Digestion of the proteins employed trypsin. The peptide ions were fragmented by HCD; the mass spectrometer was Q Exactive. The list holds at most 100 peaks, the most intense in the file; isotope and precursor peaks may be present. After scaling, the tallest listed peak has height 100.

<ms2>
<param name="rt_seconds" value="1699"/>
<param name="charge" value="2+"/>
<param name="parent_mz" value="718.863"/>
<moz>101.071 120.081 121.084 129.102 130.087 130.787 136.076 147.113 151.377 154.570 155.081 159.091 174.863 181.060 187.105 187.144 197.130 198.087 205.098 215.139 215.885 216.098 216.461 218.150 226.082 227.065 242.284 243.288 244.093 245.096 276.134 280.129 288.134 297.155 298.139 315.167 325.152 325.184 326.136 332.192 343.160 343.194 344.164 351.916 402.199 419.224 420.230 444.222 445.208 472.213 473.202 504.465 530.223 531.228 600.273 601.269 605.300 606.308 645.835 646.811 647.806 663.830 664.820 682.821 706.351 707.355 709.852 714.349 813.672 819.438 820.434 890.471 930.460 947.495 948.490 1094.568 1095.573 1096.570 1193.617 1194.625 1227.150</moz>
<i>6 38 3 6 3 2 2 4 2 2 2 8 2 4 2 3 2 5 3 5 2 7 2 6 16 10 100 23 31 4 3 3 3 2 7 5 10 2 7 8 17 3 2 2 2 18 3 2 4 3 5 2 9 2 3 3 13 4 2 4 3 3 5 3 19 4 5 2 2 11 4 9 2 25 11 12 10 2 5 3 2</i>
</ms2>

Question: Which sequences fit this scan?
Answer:
#1 QDVFGALTWSNAK [99%]

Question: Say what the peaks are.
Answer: 101.071 is a1, 120.081 is imm F, 121.084 is imm F iso1, 129.102 is y1-H2O, 130.087 is y1-NH3, 147.113 is y1, 159.091 is imm W, 187.144 is internal-LT-CO, 197.130 is internal-LT-H2O, 205.098 is internal-FG, 215.139 is internal-LT, 216.098 is a2, 218.150 is y2, 226.082 is b2-H2O, 227.065 is b2-NH3, 244.093 is b2, 245.096 is b2 iso1, 276.134 is internal-FGA, 288.134 is internal-TW, 315.167 is a3, 325.152 is b3-H2O, 326.136 is b3-NH3, 332.192 is y3, 343.160 is b3, 343.194 is internal-GALT, 344.164 is b3 iso1, 402.199 is y4-NH3, 419.224 is y4, 420.230 is y4 iso1, 472.213 is b4-H2O, 473.202 is b4-NH3, 530.223 is b5-NH3, 531.228 is b5-NH3 iso1, 600.273 is b6-H2O, 601.269 is b6-NH3, 605.300 is y5, 606.308 is y5 iso1, 645.835 is y12-H2O++, 706.351 is y6, 707.355 is y6 iso1, 709.852 is p-H2O++, 714.349 is b7-NH3, 819.438 is y7, 820.434 is y7 iso1, 890.471 is y8, 930.460 is y9-NH3, 947.495 is y9, 948.490 is y9 iso1, 1094.568 is y10, 1095.573 is y10 iso1, 1096.570 is y10 iso2, 1193.617 is y11, 1194.625 is y11 iso1

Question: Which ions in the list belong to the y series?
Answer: y1, y2, y3, y4, y5, y6, y7, y8, y9, y10 and y11.

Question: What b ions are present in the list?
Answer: b2 and b3.

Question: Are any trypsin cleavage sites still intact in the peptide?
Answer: Missed sites: 0.

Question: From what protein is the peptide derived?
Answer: CO(2)-response secreted protease (CRSP, Q9LNU1, Arabidopsis thaliana), residues 740 to 752; number of other genes with the same peptide: 4.